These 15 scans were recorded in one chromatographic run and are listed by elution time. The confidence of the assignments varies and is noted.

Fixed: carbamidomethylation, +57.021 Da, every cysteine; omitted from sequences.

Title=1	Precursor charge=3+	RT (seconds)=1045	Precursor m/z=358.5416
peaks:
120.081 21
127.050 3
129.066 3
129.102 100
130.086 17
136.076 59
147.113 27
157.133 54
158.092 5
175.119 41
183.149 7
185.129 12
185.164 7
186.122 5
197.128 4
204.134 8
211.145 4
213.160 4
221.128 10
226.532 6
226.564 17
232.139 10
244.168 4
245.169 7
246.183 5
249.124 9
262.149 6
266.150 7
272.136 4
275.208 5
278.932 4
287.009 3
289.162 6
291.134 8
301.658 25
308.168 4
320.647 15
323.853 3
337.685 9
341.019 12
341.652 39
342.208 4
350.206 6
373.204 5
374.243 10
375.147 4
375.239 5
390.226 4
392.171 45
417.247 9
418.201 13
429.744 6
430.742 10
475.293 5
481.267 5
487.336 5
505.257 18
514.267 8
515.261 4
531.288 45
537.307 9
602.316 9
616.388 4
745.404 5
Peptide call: SKIAHYGLGK (90%)
Error: +0.0 ppm
Protein's organism: Fervidobacterium pennivorans
Termini: one end was not made by the enzyme
Matched peaks: 129.102 = y1-H2O | 136.076 = Y immonium | 147.113 = y1 | 130.086 = y1-NH3 | 374.243 = y4 | 537.307 = b5 | 337.685 = y6++ | 204.134 = y2 | 429.744 = y8++ | 745.404 = y7 | 186.122 = y2-H2O | 373.204 = y7++

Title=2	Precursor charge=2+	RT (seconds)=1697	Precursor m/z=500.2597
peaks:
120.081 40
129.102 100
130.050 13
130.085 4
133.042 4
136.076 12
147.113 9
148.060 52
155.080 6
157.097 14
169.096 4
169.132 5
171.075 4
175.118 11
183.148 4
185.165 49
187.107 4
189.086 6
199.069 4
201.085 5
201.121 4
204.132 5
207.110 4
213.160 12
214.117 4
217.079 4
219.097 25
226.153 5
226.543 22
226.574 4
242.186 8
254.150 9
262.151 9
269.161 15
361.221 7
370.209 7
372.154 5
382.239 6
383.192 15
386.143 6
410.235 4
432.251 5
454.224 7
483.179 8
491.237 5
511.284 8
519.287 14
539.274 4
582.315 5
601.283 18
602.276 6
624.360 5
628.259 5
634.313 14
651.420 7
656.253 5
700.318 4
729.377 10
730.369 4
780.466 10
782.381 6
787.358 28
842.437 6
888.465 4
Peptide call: IVSGGTDTHL (65%)
Matched peaks: 185.165 = a2 | 787.358 = y8 | 269.161 = y2 | 213.160 = b2 | 370.209 = y3

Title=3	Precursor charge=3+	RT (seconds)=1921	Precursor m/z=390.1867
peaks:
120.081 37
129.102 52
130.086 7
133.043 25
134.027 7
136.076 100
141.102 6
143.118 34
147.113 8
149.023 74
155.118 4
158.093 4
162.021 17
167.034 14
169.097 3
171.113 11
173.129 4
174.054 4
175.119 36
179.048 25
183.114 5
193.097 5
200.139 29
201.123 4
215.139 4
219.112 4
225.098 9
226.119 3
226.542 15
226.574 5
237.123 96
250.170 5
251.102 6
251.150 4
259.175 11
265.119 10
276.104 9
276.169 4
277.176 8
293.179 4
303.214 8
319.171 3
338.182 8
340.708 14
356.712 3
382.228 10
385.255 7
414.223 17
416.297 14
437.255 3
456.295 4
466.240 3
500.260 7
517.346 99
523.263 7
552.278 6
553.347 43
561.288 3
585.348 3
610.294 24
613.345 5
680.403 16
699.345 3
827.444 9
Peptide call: FKSHIVDYC (80%)
Matched peaks: 136.076 = Y immonium | 120.081 = F immonium | 179.048 = y1 | 133.043 = C(cam) immonium | 414.223 = b7++ | 827.444 = b7 | 338.182 = int. SHI | 500.260 = b4 | 613.345 = b5 | 276.169 = b2 | 585.348 = a5 | 356.712 = b6++

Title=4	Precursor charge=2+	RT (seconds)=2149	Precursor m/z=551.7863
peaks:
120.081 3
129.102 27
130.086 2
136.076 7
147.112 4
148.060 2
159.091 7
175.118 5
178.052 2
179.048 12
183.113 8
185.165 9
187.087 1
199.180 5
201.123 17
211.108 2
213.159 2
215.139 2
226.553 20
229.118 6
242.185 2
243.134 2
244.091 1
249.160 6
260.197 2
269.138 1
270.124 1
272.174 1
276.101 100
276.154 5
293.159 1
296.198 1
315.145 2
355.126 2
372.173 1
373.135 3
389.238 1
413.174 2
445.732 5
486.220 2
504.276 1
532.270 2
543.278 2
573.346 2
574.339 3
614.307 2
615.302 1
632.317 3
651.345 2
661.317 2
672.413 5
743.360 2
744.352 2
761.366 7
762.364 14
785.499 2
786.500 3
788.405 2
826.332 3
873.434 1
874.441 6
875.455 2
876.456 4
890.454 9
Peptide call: EVIEENLKE (90%)
Error: +2.4 ppm
Protein's organism: Fervidobacterium pennivorans
Termini: one end was not made by the enzyme
Matched peaks: 201.123 = a2 | 761.366 = y6 | 229.118 = b2 | 874.441 = y7 | 276.154 = y2 | 632.317 = y5 | 211.108 = b2-H2O | 743.360 = y6-H2O | 543.278 = p-NH3++ | 614.307 = y5-H2O | 148.060 = y1 | 389.238 = y3 | 615.302 = y5-NH3

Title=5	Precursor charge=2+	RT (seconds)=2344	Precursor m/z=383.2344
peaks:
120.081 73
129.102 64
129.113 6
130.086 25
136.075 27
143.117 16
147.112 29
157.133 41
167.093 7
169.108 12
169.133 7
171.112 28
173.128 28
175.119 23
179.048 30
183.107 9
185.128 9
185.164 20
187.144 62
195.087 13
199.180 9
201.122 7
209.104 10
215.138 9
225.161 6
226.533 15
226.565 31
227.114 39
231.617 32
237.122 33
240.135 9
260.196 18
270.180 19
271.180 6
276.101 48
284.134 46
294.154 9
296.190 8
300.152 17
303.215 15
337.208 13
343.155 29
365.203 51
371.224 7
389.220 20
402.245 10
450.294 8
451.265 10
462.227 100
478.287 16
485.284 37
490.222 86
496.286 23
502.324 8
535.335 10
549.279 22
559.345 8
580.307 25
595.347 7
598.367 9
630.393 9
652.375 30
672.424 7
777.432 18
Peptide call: IGVIVGHA (65%)
Matched peaks: 284.134 = y3 | 227.114 = y2 | 652.375 = y7 | 171.112 = b2 | 496.286 = y5 | 270.180 = b3 | 143.117 = a2 | 209.104 = y2-H2O

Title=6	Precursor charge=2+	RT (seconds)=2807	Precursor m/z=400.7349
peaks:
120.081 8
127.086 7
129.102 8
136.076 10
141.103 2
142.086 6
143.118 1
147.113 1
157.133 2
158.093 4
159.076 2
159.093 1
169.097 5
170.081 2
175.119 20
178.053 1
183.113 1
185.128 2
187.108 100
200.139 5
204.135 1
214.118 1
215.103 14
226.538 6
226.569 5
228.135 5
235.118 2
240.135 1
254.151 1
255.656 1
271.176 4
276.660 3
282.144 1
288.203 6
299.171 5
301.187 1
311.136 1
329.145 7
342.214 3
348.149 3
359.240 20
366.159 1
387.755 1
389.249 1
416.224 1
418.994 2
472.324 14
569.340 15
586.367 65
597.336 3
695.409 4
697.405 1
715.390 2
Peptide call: DVNLALR (99%)
Error: +0.1 ppm
Protein's organism: Fervidobacterium pennivorans
Termini: one end was not made by the enzyme
Matched peaks: 187.108 = a2 | 586.367 = y5 | 175.119 = y1 | 359.240 = y3 | 569.340 = y5-NH3 | 472.324 = y4 | 215.103 = b2 | 329.145 = b3 | 288.203 = y2 | 299.171 = int. NLA | 200.139 = int. NL-CO | 228.135 = int. NL | 271.176 = y2-NH3 | 158.093 = y1-NH3 | 342.214 = y3-NH3 | 185.128 = int. LA | 157.133 = int. LA-CO | 214.118 = int. VN | 311.136 = b3-H2O

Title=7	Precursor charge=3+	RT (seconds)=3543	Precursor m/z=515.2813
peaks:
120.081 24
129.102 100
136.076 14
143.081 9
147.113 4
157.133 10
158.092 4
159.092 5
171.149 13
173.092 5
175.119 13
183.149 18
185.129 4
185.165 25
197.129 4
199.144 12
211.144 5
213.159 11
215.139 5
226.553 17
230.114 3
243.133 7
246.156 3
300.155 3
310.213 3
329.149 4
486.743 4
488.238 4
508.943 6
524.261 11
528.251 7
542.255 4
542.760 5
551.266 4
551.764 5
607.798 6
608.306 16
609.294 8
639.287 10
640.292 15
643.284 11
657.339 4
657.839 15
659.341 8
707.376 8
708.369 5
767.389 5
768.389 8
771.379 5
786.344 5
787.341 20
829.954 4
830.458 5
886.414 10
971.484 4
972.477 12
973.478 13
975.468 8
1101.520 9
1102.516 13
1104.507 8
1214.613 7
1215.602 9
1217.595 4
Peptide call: KVVLEGFKDYW(+3.99)R (80%)
Matched peaks: 120.081 = F immonium | 136.076 = Y immonium | 175.119 = y1 | 643.284 = y4 | 1104.507 = y8 | 975.468 = y7 | 609.294 = y9++ | 528.251 = y3 | 771.379 = y5 | 708.369 = y11++ | 211.144 = b2-NH3 | 159.092 = W immonium | 488.238 = y7++ | 158.092 = y1-NH3 | 1217.595 = y9 | 310.213 = b3-NH3 | 300.155 = int. LEG

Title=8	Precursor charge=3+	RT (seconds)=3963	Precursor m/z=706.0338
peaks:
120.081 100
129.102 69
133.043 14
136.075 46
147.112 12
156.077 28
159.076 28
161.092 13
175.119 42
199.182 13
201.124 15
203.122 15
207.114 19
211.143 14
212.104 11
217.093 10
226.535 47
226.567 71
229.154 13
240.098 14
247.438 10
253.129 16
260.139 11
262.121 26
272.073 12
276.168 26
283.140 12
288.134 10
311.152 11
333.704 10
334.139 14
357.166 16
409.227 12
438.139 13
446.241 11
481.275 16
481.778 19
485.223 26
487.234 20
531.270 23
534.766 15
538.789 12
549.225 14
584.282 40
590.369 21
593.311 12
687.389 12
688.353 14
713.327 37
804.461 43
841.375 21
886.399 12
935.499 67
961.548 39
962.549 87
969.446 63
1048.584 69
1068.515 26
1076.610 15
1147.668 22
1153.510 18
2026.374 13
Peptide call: HFEGIEQQVIMVDSISKR (99%)
Error: +0.6 ppm
Protein's organism: Fervidobacterium pennivorans
Termini: one end was not made by the enzyme
Matched peaks: 120.081 = F immonium | 1048.584 = y9 | 935.499 = y8 | 969.446 = b8 | 804.461 = y7 | 175.119 = y1 | 584.282 = b5 | 713.327 = b6 | 1068.515 = b9 | 485.223 = b8++ | 1147.668 = y10 | 590.369 = y5 | 841.375 = b7 | 357.166 = b6++ | 534.766 = b9++ | 201.124 = int. SI | 334.139 = int. FEG | 688.353 = y6-NH3 | 687.389 = y6-H2O

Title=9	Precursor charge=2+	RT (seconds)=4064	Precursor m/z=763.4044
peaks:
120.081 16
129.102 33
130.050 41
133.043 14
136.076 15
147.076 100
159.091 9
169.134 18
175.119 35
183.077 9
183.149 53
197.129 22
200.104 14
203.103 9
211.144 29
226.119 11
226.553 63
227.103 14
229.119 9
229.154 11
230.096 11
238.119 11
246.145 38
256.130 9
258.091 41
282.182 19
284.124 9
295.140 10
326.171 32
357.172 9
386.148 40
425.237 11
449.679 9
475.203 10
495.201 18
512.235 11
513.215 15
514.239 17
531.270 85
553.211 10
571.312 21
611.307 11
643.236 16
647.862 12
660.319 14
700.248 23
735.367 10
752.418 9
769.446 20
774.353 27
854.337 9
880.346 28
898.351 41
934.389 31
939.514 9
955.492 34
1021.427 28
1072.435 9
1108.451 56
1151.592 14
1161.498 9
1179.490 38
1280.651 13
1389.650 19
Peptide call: NKWQLVGEPVEVQ (70%)
Matched peaks: 147.076 = y1 | 130.050 = y1-NH3 | 246.145 = y2 | 955.492 = b8 | 326.171 = int. EPV | 571.312 = y5 | 769.446 = b6 | 1280.651 = b11 | 226.119 = b2-NH3 | 425.237 = int. PVEV | 752.418 = b6-NH3 | 284.124 = int. GEP | 357.172 = y3-H2O | 159.091 = W immonium | 229.119 = y2-NH3

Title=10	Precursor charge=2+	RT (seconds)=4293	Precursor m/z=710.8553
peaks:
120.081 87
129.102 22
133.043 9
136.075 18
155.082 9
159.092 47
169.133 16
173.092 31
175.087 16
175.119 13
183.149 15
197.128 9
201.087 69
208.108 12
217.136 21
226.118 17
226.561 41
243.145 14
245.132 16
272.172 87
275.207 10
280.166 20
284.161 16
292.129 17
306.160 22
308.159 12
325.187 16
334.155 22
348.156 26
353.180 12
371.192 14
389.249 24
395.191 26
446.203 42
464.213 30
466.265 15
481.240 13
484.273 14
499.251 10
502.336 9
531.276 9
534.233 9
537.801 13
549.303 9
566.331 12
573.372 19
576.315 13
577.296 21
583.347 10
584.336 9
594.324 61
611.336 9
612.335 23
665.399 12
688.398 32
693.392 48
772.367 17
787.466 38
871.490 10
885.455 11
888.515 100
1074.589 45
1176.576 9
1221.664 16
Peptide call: IMYQIWQADPR (60%)
Matched peaks: 272.172 = y2 | 159.092 = W immonium | 217.136 = a2 | 136.075 = Y immonium | 772.367 = y6 | 245.132 = b2 | 175.119 = y1 | 885.455 = y7 | 1176.576 = y9

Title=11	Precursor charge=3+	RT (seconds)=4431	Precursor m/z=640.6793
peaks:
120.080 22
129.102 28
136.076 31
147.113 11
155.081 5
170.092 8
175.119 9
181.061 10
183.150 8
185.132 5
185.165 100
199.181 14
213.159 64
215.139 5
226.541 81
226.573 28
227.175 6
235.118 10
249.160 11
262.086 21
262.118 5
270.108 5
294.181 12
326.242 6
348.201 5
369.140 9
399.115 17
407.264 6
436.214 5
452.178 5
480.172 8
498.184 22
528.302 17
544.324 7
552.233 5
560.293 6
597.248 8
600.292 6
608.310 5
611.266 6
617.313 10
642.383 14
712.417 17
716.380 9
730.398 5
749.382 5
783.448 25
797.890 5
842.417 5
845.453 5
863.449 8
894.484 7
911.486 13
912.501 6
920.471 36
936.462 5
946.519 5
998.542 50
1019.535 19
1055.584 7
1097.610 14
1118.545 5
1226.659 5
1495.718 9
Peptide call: VLIVD(-18.01)GDEVSQAAPHLFK (25%); VLIVD(-18.01)GDEVSQAAPHIFK (25%); VLIVDGD(-18.01)EVSQAAPHLFK (25%); VLIVDGDE(-18.01)VSQAAPHLFK (5%)
Matched peaks (best match): 185.165 = a2 | 213.159 = b2 | 998.542 = y9 | 129.102 = y1-H2O | 783.448 = y7 | 120.080 = F immonium | 712.417 = y6 | 399.115 = int. D(-18.01)GDE | 1097.610 = y10 | 294.181 = y2 | 147.113 = y1 | 1495.718 = y14 | 369.140 = int. VD(-18.01)GD | 894.484 = y8-NH3 | 544.324 = y4 | 326.242 = b3 | 407.264 = y3 | 1226.659 = y11 | 797.890 = y15++ | 348.201 = y6-NH3++

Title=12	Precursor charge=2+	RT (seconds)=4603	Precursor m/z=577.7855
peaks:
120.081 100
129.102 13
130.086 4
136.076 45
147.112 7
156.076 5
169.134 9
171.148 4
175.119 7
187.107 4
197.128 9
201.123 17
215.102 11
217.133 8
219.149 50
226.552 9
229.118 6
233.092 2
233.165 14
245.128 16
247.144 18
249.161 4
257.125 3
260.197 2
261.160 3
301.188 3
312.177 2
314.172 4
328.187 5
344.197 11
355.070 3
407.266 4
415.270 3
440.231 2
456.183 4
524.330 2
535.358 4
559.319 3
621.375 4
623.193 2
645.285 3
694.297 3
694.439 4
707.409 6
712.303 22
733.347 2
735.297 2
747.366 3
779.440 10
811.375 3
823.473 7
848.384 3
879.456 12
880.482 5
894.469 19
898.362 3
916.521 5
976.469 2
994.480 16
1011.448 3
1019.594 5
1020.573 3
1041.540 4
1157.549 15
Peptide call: VPFVPGWDTH (50%)
Matched peaks: 120.081 = F immonium | 712.303 = y6 | 344.197 = b3 | 169.134 = a2 | 197.128 = b2 | 156.076 = y1 | 257.125 = y2 | 811.375 = y7 | 694.297 = y6-H2O | 440.231 = int. VPGW

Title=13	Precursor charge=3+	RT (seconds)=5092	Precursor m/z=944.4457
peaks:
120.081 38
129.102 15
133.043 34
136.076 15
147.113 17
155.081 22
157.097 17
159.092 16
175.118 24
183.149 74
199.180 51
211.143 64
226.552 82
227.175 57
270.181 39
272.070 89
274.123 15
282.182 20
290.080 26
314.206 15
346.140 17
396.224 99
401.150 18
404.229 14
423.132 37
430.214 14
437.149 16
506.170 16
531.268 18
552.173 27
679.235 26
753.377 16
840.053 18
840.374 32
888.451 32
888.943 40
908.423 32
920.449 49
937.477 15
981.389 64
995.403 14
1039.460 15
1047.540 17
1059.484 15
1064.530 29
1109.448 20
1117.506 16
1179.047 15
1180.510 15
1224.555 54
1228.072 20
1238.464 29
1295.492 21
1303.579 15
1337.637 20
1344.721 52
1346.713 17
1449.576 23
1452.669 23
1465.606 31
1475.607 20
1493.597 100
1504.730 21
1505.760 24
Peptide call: LLSPGMDYDPMRAQTAM(+15.99)YIEQWAK (65%); LLSPGMDYDPM(+15.99)RAQTAMYIEQWAK (20%)
Localization is not certain.
Protein's organism: Fervidobacterium pennivorans
Matched peaks (best match): 227.175 = b2 | 199.180 = a2 | 920.449 = y15++ | 888.451 = y15-CH4SO++ | 147.113 = y1 | 159.092 = W immonium | 314.206 = b3 | 136.076 = Y immonium | 129.102 = y1-H2O | 937.477 = y7 | 1059.484 = y17++ | 404.229 = y3

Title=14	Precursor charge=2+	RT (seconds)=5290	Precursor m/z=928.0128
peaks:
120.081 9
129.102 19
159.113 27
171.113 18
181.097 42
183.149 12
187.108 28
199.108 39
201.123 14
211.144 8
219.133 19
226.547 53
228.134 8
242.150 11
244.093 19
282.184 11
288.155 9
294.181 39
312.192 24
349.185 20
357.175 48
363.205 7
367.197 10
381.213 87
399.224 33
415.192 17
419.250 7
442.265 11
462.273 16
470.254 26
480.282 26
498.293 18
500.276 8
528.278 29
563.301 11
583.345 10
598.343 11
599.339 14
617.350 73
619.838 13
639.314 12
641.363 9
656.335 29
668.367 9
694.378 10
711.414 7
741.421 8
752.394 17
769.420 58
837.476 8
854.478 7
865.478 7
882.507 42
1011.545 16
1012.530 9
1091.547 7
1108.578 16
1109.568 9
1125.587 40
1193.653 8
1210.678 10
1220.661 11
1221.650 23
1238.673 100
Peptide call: GNKDIQIIENIPTLSVT (99%)
Error: +0.6 ppm
Protein's organism: Fervidobacterium pennivorans
Termini: one end was not made by the enzyme
Matched peaks: 1238.673 = b11 | 617.350 = y6 | 769.420 = b7 | 357.175 = int. DIQ | 181.097 = int. PT-H2O | 882.507 = b8 | 1125.587 = b10 | 294.181 = int. IPT-H2O | 199.108 = int. PT | 399.224 = int. PTLS | 656.335 = b6 | 528.278 = b5 | 187.108 = int. SV | 159.113 = int. SV-CO | 312.192 = int. IPT | 1221.650 = b11-NH3 | 244.093 = int. EN | 219.133 = y2 | 171.113 = int. PT-CO | 498.293 = int. PTLSV | 415.192 = b4 | 752.394 = b7-NH3 | 1011.545 = b9 | 201.123 = y2-H2O | 599.339 = y6-H2O | 619.838 = b11++ | 639.314 = b6-NH3 | 183.149 = int. IP-CO | 563.301 = b10++ | 242.150 = int. IQ | 1220.661 = b11-H2O | 1210.678 = a11 | 668.367 = b12++ | 288.155 = y3-H2O | 741.421 = a7 | 211.144 = int. IP | 228.134 = int. NI | 419.250 = y4 | 865.478 = b8-NH3

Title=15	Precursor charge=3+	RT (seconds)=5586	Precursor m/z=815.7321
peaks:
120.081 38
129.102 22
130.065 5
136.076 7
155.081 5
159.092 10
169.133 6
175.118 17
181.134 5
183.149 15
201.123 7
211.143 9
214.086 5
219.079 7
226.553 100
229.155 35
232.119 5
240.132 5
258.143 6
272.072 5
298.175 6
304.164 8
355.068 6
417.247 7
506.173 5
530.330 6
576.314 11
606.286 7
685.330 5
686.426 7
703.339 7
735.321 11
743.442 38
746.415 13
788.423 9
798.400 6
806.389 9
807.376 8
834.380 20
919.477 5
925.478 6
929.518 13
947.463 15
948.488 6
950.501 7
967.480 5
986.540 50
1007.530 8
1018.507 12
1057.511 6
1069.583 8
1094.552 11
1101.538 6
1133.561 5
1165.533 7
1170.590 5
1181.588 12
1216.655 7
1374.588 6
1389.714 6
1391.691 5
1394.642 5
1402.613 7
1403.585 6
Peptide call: KETSSSDVIAMFMSWGGTLIER (90%)
Error: +1.2 ppm
Termini: one end was not made by the enzyme
Matched peaks: 120.081 = F immonium | 834.380 = b8 | 175.118 = y1 | 947.463 = b9 | 1018.507 = b10 | 735.321 = b7 | 159.092 = W immonium | 806.389 = y14++ | 304.164 = y2 | 417.247 = y3 | 530.330 = y4 | 258.143 = b2 | 240.132 = b2-H2O | 919.477 = a9

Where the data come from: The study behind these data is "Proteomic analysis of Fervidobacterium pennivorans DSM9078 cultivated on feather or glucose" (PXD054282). The sample under study is from Fervidobacterium pennivorans DSM 9078. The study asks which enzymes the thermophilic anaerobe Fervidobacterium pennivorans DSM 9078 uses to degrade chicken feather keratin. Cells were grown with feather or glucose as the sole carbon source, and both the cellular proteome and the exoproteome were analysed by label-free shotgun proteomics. Proteins were extracted by bead-beating, briefly run into SDS-PAGE as a single band, alkylated and digested with trypsin. Peptides were analysed on an Orbitrap Exploris 480 in data-dependent mode and quantified by spectral counting. Sample details: strain: DSM 9078; genome: CP003260. Cleaved with trypsin. The data come from Orbitrap Exploris 480.